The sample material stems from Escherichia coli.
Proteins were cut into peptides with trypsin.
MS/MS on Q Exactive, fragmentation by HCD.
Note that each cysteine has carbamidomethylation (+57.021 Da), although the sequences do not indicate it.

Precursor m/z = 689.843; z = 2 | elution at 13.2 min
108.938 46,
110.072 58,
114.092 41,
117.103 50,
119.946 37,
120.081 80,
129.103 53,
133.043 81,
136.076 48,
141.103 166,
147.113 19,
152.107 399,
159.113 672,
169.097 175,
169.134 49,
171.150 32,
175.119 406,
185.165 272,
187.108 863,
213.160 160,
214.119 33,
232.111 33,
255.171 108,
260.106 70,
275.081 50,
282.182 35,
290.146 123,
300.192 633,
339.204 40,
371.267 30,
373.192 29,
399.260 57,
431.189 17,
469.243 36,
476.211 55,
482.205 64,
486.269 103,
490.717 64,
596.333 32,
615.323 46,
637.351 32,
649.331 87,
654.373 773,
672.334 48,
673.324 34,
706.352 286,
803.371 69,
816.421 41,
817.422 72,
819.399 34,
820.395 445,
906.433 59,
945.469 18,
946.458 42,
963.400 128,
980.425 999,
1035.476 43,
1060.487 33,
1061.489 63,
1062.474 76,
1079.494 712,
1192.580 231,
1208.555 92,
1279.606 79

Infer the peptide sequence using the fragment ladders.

Converting the precursor at m/z 689.843 (2+) to neutral mass gives 1377.671 Da.

Reading from the C-terminal end, the y series starts at water plus a proton (19.018):
y1 175.119: +156.101 = R
y2 290.146: +115.027 = D
y? 486.269: +196.123 = perhaps P + V (order unknown)
y? 649.331: +163.062 = Y
y? 706.352: +57.021 = G
y? 820.395: +114.043 = N
y? 980.425: +160.030 = C(+57.02)
y? 1079.494: +99.069 = V
y? 1192.580: +113.086 = L/I
How far from the last y ion to MH+? 186.10 = perhaps W, or S + V (order unknown)

b ladder, starting at 1.007 for a proton, read from the N-terminus:
b2 187.108: +186.101 = perhaps S + V (order unknown)
b3 300.192: +113.084 = L/I
b4 399.260: +99.068 = V

From these steps alone: <186.101>LVCNGY<196.123>DR. L stands for leucine or isoleucine, which have the same mass.

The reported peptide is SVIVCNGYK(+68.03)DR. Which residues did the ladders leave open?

The gap of 186.101 is SV, calculated 186.100.
The gap of 196.123 is K(+68.03), calculated 196.121.
Peptide mass: 1377.671 Da (calculated).

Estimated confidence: 0.99
Fragment assignments: 175.119 is y1, 290.146 is y2, 486.269 is y3, 649.331 is y4, 706.352 is y5, 820.395 is y6, 980.425 is y7, 490.717 is y7(2+), 1079.494 is y8, 1192.580 is y9, 187.108 is b2, 300.192 is b3, 399.260 is b4, 469.243 is y3-17, 803.371 is y6-17, 963.400 is y7-17, 482.205 is y7-17(2+), 1061.489 is y8-18, 1062.474 is y8-17, 169.097 is b2-18, 282.182 is b3-18, 159.113 is a2, 371.267 is a4, 185.165 is int VI-28, 213.160 is int VI, 232.111 is int VC-28, 260.106 is int VC, 275.081 is int CN, 373.192 is int IVC, 133.043 is immonium C(cam), 136.076 is immonium Y